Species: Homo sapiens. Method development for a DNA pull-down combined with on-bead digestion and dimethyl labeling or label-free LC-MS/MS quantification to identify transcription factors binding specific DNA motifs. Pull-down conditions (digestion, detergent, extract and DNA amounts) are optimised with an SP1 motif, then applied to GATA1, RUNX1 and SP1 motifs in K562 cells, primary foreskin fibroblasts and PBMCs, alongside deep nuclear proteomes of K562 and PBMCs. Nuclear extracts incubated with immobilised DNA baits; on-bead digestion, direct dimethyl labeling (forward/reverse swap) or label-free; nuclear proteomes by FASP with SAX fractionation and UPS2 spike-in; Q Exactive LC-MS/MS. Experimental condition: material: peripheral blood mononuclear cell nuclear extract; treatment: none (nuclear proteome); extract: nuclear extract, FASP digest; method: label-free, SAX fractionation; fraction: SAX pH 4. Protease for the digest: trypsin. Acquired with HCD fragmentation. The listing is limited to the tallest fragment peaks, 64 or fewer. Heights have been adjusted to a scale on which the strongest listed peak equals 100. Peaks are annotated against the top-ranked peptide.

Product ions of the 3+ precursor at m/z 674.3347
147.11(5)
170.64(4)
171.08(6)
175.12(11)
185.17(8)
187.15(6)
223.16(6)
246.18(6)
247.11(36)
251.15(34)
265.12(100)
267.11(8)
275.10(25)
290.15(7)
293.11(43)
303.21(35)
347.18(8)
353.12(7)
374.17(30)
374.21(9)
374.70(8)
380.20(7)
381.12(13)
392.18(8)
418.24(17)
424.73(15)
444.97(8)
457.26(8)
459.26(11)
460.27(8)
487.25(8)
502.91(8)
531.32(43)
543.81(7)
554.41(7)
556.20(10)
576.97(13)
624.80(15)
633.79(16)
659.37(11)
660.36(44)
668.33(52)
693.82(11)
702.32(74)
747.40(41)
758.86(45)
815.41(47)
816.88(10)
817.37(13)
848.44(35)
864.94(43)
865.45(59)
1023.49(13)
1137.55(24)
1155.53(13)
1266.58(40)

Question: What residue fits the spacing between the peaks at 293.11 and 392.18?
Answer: Gap of 99.07 observed, consistent with residue mass 99.07 for valine (V).

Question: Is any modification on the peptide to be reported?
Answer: No, none.

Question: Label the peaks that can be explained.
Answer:
147.11 → y1
303.21 → y2
418.24 → y3
531.32 → y4
660.36 → y5
747.40 → y6
374.21 → y6(2+)
848.44 → y7
424.73 → y7(2+)
1137.55 → y10
1266.58 → y11
633.79 → y11(2+)
702.32 → y12(2+)
758.86 → y13(2+)
815.41 → y14(2+)
864.94 → y15(2+)
576.97 → y15(3+)
293.11 → b2
392.18 → b3
693.82 → y12-NH3(2+)
275.10 → b2-H2O
374.17 → b3-H2O
487.25 → b4-H2O
1155.53 → b10-H2O
265.12 → a2
668.33 → prec-H2O(3+)
223.16 → internal LH-CO
251.15 → internal LH
267.11 → internal HE
380.20 → internal LHE

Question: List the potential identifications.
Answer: EYVLLHESSDTSEIDRK
Match confidence: secure, 99%
Other possibilities: -